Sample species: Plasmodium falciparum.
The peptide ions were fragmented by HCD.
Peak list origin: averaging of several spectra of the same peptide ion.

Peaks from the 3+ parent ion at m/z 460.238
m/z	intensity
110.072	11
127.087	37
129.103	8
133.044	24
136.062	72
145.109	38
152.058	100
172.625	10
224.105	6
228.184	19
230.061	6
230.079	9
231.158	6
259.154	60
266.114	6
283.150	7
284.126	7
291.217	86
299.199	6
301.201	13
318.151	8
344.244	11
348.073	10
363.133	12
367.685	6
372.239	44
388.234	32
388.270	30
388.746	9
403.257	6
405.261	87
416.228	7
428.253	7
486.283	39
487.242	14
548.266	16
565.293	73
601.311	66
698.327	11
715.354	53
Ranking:
  [iTRAQ4plex]-NINDNVC[Carbamidomethyl]NK[iTRAQ4plex], near certain
Explained intensity: 62% | Residues whose order the peaks leave open: none
Annotated peaks:
mz,ion
133.044,imm C(cam)
145.109,cleaved tag
230.079,internal-ND
231.158,a1
259.154,b1
283.150,y3(2+)
291.217,y1
344.244,a2
372.239,b2
388.234,y2-NH3
405.261,y2
486.283,b3
548.266,y3-NH3
565.293,y3
601.311,b4
698.327,b5-NH3
715.354,b5